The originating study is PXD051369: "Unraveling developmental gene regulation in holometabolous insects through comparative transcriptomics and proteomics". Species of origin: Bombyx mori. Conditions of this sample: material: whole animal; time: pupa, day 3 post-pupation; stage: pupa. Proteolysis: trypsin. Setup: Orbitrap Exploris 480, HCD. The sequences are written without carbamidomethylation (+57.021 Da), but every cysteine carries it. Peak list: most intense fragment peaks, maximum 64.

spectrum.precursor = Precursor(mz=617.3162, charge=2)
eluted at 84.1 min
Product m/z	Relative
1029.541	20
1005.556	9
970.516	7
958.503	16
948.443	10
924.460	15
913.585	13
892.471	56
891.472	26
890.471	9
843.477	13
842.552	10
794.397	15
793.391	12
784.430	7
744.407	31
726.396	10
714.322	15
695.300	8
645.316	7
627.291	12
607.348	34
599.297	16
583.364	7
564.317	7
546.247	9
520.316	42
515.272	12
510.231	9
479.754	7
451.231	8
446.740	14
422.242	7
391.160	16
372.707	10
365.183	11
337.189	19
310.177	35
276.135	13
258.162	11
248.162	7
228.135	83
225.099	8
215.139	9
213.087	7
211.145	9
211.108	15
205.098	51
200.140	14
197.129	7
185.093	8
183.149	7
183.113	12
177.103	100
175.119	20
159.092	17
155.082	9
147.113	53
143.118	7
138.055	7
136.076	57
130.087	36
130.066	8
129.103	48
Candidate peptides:
1) GFADVHSPLYK: 99%
Theoretical neutral mass: 1232.6190 Da; Explained intensity: 58%; Bonds covered: 8 of 10; Neutral mass: 1232.618 Da; Peptide ends: one end was not made by the enzyme; Residues whose order the peaks leave open: G1-F2, P8-L9
Annotation: y1-H2O (129.103), y1-NH3 (130.087), imm. Y (136.076), y1 (147.113), a2 (177.103), int. PL-CO (183.149), int. SP (185.093), b2 (205.098), int. PL (211.145), int. HS (225.099), b3 (276.135), y2 (310.177), y6^2 (372.707), b4 (391.160), y7^2 (422.242), y8^2 (479.754), y9^2 (515.272), y4 (520.316), a6 (599.297), y5 (607.348), b6 (627.291), b7 (714.322), y6-H2O (726.396), y6 (744.407), y7 (843.477), b9 (924.460), y8 (958.503), y9 (1029.541)